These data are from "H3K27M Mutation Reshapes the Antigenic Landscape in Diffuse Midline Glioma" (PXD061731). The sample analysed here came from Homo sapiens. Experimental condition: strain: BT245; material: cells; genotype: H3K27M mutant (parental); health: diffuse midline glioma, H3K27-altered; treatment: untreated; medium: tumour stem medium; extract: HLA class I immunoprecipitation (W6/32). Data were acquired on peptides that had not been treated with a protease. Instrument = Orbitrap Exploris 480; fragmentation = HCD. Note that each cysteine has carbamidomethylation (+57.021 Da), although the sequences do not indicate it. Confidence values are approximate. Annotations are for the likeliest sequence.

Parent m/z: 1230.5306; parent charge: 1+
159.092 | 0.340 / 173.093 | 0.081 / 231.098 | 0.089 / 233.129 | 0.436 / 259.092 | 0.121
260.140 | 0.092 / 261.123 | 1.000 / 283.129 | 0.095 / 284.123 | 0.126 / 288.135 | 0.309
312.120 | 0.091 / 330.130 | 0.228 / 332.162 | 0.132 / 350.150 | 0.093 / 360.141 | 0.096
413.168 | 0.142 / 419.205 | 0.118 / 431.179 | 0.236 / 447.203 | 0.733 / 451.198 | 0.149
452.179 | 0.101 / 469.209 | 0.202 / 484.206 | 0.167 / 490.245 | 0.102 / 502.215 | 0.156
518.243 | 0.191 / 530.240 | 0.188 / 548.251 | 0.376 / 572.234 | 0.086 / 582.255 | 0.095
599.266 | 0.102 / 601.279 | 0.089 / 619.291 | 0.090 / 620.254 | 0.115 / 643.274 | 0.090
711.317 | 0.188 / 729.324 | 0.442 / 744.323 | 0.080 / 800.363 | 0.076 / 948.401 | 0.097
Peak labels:
y2 +TY: 283.13
y3 +W: 469.21
y5 +PY: 729.32
y6 +A: 800.36
b2 +AT: 173.09
b4 +EE: 431.18
b5 +A: 502.22
b6 +P: 599.27
b8 +YW: 948.40
y3-H2O: 451.20
y5-H2O: 711.32
b5-H2O: 484.21
b7-H2O: 744.32
internal-EEA-H2O: 312.12
internal-EEA: 330.13
internal-APY: 332.16
internal-TEE: 360.14
internal-PYW: 447.20
internal-APYW: 518.24
internal-PYWT: 548.25
imm. W: 159.09
Candidate: ATEEAPYWTY
Estimated confidence: 99%
Next best: none close
Mods: none | Bond coverage: 6 of 9 | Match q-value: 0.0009 | Organism: Homo sapiens | Neutral mass: 1229.523 Da